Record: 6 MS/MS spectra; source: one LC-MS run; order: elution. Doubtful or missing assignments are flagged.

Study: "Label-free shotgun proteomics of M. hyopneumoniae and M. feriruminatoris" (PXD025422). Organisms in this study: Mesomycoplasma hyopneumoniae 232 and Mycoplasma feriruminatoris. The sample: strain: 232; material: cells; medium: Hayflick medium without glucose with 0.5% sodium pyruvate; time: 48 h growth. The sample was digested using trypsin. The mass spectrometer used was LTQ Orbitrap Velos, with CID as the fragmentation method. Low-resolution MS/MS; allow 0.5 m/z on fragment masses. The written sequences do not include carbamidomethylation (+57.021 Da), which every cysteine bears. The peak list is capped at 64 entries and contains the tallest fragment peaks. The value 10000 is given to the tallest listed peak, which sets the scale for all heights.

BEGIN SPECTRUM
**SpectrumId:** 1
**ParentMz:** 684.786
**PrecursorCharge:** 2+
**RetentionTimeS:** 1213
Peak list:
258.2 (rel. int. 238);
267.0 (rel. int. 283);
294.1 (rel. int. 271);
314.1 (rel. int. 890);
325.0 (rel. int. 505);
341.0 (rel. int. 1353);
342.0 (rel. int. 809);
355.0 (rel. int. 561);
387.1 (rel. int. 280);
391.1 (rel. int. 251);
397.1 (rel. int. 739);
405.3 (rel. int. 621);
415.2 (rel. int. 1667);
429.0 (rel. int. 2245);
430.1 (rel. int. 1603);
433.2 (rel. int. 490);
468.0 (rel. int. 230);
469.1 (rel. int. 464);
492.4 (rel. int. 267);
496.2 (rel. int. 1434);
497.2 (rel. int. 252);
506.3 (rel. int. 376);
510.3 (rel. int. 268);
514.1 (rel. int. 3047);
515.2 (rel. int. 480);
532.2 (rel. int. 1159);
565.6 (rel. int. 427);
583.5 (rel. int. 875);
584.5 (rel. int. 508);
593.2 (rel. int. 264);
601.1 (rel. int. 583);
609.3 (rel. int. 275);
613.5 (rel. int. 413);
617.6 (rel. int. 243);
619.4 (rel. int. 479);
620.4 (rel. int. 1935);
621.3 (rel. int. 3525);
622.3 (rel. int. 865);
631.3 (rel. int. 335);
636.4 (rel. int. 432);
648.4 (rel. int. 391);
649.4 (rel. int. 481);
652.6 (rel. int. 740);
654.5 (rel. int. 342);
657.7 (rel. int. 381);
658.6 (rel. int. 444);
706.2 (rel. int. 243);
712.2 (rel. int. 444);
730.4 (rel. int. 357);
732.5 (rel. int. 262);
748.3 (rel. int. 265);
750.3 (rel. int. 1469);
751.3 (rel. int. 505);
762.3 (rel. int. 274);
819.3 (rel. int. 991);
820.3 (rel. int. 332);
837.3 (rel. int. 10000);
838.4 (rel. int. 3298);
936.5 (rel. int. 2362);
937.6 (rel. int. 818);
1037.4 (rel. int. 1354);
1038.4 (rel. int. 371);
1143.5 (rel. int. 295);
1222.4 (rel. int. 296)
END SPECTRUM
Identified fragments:
258.2,y2-H2O
314.1,b3-H2O
387.1,y3-H2O
415.2,b4-H2O
433.2,b4
506.3,y4
514.1,b5-H2O
515.2,b5-H2O+i
532.2,b5
621.3,y5
622.3,y5+i
748.3,b7
750.3,y6
751.3,y6+i
819.3,y7-H2O
837.3,y7
838.4,y7+i
936.5,y8
937.6,y8+i
1037.4,y9
1038.4,y9+i
1222.4,b11
Best hit: DSETVSEN[Deamidated]TEEK (confidence 0.98)
Theoretical neutral mass: 1367.5576 Da; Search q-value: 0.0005

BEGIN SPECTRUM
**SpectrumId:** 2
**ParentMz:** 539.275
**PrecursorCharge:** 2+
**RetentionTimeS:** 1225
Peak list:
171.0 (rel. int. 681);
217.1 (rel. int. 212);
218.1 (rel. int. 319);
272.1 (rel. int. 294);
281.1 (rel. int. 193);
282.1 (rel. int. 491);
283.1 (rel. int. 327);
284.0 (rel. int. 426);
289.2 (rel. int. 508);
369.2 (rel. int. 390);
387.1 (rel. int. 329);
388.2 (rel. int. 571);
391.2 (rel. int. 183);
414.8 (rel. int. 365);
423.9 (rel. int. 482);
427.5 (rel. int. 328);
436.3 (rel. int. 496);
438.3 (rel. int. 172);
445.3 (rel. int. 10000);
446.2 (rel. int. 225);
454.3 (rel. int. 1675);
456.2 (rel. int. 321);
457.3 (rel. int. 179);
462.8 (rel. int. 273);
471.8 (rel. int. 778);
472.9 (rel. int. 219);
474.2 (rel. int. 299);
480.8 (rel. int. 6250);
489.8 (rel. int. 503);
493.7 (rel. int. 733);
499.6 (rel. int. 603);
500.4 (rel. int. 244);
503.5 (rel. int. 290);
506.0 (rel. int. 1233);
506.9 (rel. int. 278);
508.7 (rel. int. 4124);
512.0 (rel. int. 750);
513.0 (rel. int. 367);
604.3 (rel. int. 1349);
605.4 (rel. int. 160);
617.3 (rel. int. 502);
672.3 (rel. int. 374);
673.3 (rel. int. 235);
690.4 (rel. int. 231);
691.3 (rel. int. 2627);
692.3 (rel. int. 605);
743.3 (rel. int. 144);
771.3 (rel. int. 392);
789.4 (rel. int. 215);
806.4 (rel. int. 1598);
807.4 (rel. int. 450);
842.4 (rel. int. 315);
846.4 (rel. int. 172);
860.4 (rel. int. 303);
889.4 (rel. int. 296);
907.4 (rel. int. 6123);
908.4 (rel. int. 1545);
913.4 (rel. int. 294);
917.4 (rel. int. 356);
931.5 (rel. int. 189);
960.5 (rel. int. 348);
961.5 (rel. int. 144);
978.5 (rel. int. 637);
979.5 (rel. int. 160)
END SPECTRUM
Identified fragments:
171.0,b2
218.1,y2
289.2,y3
369.2,b4-H2O
387.1,b4
388.2,y4
445.3,y9-H2O^2
454.3,y9^2
456.2,b5-H2O
474.2,b5
480.8,y10-H2O^2
489.8,y10^2
604.3,y6
605.4,y6+i
672.3,b7-H2O
690.4,b7
691.3,y7
692.3,y7+i
771.3,b8-H2O
806.4,y8
807.4,y8+i
842.4,b9-H2O
860.4,b9
889.4,y9-H2O
907.4,y9
908.4,y9+i
913.4,b10-H2O
931.5,b10
960.5,y10-H2O
961.5,y10-H2O+i
978.5,y10
979.5,y10+i
Best hit: VATDSSEVAAK (confidence 0.99)
Theoretical neutral mass: 1076.5350 Da; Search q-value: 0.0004; Peptide ends: one end was not made by the enzyme

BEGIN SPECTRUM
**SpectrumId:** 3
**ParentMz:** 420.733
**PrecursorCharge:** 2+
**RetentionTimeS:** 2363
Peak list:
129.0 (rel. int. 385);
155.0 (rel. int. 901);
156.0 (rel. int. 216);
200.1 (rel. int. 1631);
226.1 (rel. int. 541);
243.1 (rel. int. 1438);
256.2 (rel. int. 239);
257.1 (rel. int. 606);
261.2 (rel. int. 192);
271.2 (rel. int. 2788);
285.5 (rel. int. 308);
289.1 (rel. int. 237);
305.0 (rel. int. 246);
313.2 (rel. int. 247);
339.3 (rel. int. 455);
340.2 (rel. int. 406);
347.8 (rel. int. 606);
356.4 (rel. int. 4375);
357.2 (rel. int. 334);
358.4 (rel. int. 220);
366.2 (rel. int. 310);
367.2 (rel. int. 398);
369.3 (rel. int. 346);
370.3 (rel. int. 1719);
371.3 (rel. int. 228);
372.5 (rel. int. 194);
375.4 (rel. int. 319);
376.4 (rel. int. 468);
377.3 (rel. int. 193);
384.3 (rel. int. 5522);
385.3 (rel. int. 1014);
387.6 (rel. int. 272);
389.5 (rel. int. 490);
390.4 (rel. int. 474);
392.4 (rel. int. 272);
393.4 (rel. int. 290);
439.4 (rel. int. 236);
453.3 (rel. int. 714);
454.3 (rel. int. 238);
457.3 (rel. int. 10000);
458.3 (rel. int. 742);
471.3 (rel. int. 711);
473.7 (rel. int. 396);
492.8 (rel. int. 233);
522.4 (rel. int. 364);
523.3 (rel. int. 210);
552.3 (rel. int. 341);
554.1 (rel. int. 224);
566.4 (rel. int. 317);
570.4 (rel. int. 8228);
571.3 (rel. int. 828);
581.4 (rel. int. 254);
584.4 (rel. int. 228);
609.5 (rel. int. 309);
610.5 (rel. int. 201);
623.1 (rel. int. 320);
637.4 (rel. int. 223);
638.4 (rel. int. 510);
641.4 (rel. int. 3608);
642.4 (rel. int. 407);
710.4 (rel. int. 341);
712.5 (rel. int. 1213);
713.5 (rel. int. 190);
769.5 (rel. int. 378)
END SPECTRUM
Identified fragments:
129.0,b2
200.1,b3
243.1,a4
257.1,y2
271.2,b4
366.2,b5-H2O
370.3,y3
371.3,y3+i
384.3,b5
453.3,b6-H2O
454.3,b6-H2O+i
457.3,y4
458.3,y4+i
471.3,b6
552.3,y5-H2O
566.4,b7-H2O
570.4,y5
571.3,y5+i
584.4,b7
641.4,y6
642.4,y6+i
712.5,y7
713.5,y7+i
769.5,y8
Best hit: AGAALSITH (confidence 0.99)
Theoretical neutral mass: 839.4501 Da; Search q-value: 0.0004; Peptide ends: one end was not made by the enzyme

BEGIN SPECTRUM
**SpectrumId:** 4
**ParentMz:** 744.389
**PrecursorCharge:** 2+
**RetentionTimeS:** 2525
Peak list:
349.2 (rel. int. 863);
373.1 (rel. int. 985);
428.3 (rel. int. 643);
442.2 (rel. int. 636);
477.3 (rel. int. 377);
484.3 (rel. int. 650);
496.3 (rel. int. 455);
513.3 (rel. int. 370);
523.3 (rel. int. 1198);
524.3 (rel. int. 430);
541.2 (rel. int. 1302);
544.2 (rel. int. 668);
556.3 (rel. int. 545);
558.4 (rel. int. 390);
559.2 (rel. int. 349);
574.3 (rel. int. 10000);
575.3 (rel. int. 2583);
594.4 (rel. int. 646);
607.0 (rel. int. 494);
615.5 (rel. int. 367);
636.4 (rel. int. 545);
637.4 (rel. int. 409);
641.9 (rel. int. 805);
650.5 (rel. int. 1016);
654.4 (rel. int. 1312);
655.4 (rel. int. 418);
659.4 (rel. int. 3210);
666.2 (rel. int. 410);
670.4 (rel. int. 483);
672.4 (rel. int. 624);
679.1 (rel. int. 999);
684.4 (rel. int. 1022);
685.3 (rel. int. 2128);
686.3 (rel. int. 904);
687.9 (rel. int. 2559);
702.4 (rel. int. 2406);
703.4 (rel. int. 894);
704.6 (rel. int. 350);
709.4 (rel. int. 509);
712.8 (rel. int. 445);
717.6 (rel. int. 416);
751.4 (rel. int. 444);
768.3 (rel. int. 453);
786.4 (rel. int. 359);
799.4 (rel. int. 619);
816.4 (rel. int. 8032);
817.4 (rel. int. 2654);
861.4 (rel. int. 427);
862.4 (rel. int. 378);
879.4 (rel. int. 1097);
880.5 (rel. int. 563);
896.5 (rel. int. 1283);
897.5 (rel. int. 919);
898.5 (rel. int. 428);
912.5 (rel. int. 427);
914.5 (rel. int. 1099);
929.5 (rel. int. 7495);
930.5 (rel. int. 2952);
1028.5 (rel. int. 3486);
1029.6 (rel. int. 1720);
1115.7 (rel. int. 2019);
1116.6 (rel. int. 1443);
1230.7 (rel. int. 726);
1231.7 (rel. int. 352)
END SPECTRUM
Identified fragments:
349.2,y3
373.1,b4
442.2,b5-H2O
477.3,y4
541.2,b6-H2O
556.3,y5-H2O
558.4,y10^2
559.2,b6
574.3,y5
575.3,y5+i
650.5,y12-H2O^2
654.4,b7-H2O
659.4,y12^2
672.4,b7
684.4,y6-H2O
685.3,y6-NH3
686.3,y6-NH3+i
687.9,y13^2
702.4,y6
703.4,y6+i
768.3,b8-H2O
786.4,b8
799.4,y7-NH3
816.4,y7
817.4,y7+i
896.5,b9-H2O
897.5,b9-H2O+i
912.5,y8-NH3
914.5,b9
929.5,y8
930.5,y8+i
1028.5,y9
1029.6,y9+i
1115.7,y10
1116.6,y10+i
1230.7,y11
1231.7,y11+i
Best hit: IGSN[Deamidated]SVLNQPQTTK (confidence 0.50) or LGSN[Deamidated]SVLNQPQTTK (confidence 0.50)
Leucine and isoleucine cannot be told apart here.

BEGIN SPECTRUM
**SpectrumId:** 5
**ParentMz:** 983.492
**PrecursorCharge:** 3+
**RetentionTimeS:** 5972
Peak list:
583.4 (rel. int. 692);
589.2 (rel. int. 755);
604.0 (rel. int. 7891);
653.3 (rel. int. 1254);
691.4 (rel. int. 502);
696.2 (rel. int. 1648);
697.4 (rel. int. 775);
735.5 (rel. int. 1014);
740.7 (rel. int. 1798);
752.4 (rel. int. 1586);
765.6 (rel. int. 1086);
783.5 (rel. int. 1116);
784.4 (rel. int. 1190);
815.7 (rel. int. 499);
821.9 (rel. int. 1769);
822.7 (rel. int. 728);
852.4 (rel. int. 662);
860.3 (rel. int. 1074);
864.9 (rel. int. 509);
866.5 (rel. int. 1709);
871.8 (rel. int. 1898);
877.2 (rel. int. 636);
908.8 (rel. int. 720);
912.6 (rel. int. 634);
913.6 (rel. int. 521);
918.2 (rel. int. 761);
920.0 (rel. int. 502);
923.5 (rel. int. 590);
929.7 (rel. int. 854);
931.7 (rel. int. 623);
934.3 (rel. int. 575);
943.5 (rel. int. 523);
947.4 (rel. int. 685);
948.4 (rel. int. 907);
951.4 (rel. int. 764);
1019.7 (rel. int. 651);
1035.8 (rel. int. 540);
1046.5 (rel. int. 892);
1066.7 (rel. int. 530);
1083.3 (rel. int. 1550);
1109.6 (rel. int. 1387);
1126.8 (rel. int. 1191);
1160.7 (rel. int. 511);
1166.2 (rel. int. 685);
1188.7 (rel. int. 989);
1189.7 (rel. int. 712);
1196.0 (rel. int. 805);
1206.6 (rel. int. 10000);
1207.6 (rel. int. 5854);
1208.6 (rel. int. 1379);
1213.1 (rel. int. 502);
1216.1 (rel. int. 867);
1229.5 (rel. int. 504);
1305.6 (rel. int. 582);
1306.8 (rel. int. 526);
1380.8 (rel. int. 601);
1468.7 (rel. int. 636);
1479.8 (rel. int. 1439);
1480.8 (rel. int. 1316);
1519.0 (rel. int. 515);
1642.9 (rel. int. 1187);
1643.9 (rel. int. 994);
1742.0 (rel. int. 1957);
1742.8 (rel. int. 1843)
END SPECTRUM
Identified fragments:
589.2,y6
604.0,y11^2
653.3,y12^2
691.4,b13^2
752.4,y7
784.4,y14^2 or b7
866.5,y8
871.8,b16^2
877.2,y16^2
1083.3,y20^2
1109.6,y10
1126.8,y21^2
1188.7,y11-H2O
1189.7,y11-H2O+i
1206.6,y11
1207.6,y11+i
1305.6,y12
1468.7,y13
Best hit: NKIIDLSPEGENAVYVPGWNYGTAGQR (confidence 0.90)
Theoretical neutral mass: 2947.4464 Da; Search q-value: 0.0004; Peptide ends: one end was not made by the enzyme

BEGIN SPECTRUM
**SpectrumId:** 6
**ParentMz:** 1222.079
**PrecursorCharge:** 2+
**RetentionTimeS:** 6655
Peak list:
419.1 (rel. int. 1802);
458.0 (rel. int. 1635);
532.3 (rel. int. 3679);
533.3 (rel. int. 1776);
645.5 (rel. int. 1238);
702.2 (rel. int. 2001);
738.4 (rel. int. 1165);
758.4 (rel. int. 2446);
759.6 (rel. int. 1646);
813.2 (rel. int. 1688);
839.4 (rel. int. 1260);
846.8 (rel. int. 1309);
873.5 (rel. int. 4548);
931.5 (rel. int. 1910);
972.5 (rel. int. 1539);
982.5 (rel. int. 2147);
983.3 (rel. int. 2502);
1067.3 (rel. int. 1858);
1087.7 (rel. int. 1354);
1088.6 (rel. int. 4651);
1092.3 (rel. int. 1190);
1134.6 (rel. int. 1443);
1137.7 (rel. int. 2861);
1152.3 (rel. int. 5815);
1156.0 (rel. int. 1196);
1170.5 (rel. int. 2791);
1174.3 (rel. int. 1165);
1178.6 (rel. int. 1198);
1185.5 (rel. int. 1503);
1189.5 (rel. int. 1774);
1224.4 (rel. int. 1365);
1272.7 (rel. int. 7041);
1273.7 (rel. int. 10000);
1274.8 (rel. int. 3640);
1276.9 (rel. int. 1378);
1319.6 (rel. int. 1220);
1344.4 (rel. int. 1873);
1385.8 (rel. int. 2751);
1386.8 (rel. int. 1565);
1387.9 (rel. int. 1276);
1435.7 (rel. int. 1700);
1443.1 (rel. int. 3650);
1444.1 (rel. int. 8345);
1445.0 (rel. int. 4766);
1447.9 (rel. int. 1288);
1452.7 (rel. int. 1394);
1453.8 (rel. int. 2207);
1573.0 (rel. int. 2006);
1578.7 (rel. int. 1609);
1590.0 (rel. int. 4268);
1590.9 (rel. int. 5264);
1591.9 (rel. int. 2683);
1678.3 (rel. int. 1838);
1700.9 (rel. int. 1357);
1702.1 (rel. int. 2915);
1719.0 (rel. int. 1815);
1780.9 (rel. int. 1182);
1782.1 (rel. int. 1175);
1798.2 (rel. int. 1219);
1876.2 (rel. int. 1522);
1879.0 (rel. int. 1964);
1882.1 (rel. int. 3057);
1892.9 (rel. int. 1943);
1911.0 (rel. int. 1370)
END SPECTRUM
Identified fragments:
419.1,a4 or y4
532.3,y5
645.5,y6
758.4,y7
873.5,y8
972.5,y9
982.5,b8-H2O
983.3,b8-NH3
1087.7,y10
1170.5,b10
1224.4,b11-NH3
1272.7,y12
1385.8,y13
1386.8,y13+i
1452.7,b13-H2O
1590.0,y15
1590.9,y15+i
1700.9,y16-H2O
1719.0,y16
1882.1,y17
1892.9,b17-H2O
1911.0,b17
Best hit: DESDNYQ[Deamidated]FGLANDVDLIIQGSK at M+1 (confidence 0.60) or DESDN[Deamidated]YQFGLANDVDLIIQGSK at M+1 (confidence 0.30)